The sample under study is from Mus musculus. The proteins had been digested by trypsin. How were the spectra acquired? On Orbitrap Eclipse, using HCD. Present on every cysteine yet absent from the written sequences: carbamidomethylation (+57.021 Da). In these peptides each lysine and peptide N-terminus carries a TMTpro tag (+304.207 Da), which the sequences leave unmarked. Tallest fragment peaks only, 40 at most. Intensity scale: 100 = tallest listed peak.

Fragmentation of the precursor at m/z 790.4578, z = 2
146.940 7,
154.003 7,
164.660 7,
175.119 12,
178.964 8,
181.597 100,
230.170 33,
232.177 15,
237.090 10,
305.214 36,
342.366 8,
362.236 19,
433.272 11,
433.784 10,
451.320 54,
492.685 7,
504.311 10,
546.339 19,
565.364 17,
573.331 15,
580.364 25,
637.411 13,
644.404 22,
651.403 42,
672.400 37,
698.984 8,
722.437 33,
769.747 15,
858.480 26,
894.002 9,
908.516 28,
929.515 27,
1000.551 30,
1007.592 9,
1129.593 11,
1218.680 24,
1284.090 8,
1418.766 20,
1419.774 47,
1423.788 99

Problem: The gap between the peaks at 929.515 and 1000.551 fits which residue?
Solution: The residue matching the gap of 71.036 is alanine (A), residue mass 71.037.

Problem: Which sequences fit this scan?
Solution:
1. GPGGVWAAEK (almost certain, 99%)

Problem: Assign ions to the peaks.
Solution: 305.214 = tag ion, 362.236 = b1, 451.320 = y1, 573.331 = b4, 580.364 = y2, 644.404 = a5, 651.403 = y3, 672.400 = b5, 722.437 = y4, 858.480 = b6, 908.516 = y5, 929.515 = b7, 1000.551 = b8, 1007.592 = y6, 1129.593 = b9, 1218.680 = y9

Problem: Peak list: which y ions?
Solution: y1, y2, y3, y4, y5, y6 and y9.

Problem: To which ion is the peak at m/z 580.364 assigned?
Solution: m/z: 580.364 | Ion: y2 | Description: the last 2 residues (EK), charge 1+

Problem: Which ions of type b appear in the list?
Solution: b1, b4, b5, b6, b7, b8 and b9.